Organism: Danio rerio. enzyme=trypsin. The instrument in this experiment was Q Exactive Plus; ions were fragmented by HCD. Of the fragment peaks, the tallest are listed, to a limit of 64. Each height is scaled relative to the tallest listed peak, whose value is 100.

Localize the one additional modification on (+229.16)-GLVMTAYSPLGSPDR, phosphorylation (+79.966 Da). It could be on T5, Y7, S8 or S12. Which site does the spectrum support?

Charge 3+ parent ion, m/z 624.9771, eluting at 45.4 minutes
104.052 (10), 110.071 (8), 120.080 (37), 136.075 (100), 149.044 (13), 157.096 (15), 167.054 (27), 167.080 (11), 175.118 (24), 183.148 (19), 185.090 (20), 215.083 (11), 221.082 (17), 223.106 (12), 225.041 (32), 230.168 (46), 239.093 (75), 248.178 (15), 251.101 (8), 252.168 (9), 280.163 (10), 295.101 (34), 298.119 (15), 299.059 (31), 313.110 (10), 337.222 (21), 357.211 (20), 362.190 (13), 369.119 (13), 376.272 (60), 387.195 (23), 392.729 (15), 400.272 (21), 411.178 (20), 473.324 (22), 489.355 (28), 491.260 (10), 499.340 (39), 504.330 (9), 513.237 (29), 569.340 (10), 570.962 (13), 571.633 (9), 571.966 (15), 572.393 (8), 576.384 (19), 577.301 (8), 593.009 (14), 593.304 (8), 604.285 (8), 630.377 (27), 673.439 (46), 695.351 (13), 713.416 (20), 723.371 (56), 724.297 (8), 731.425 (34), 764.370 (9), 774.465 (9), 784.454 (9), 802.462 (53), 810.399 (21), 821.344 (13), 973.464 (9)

With the modification on S12 there is a fit to y7^2 at 411.178, y6 at 724.297 and y7 at 821.344; with it on S8 there is not. The observation of y7^2 at 411.178, y6 at 724.297 and y7 at 821.344 is consistent with S12 and inconsistent with Y7. For y7^2 at 411.178, b5 at 731.425 and b6 at 802.462, S12 gives a match and placement on T5 gives none. Site = S12; peptide = (+229.16)-GLVMTAYSPLGS(+79.97)PDR.

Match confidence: very strong, 99%
Peaks accounted for: M immonium 104.052, Y immonium 136.075, y1 175.118, cleaved tag 230.168, y7-H3PO4^2 362.190, y3 387.195, b2 400.272, y7^2 411.178, b3 499.340, y5-H3PO4 513.237, b4 630.377, b5-H2O 713.416, y7-H3PO4 723.371, y6 724.297, b5 731.425, a6 774.465, b6-H2O 784.454, b6 802.462, y8-H3PO4 810.399, y7 821.344, y9-H3PO4 973.464